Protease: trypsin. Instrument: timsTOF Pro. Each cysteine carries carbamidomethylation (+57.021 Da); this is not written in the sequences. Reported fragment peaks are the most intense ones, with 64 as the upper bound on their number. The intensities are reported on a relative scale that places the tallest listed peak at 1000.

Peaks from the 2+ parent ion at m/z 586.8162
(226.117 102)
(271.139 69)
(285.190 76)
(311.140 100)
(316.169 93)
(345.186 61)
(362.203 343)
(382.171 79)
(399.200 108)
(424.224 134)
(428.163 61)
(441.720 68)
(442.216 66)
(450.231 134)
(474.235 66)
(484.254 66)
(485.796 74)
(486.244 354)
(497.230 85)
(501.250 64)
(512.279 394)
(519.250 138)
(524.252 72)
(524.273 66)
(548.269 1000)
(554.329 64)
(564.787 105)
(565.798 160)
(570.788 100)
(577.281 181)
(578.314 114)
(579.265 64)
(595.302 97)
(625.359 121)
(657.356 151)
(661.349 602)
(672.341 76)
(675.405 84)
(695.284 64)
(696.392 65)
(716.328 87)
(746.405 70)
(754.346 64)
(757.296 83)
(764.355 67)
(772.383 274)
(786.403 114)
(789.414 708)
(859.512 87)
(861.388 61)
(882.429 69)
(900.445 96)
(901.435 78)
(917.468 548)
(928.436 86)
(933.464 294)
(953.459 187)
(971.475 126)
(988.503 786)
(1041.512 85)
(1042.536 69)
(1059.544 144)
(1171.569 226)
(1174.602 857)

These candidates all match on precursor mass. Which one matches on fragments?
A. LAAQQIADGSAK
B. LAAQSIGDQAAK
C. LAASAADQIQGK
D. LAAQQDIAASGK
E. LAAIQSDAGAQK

Best fit: A

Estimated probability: 0.99
Peak identities:
271.139 → int AAQ
362.203 → y4
399.200 → int AAQQ
450.231 → y9-H2O²⁺
486.244 → y10-NH3²⁺
512.279 → b5
548.269 → y6
578.314 → p-NH3²⁺
625.359 → b6
661.349 → y7
696.392 → b7
772.383 → y8-NH3
789.414 → y8
900.445 → y9-NH3
917.468 → y9
971.475 → y10-NH3
988.503 → y10
1041.512 → y11-H2O
1042.536 → y11-NH3
1059.544 → y11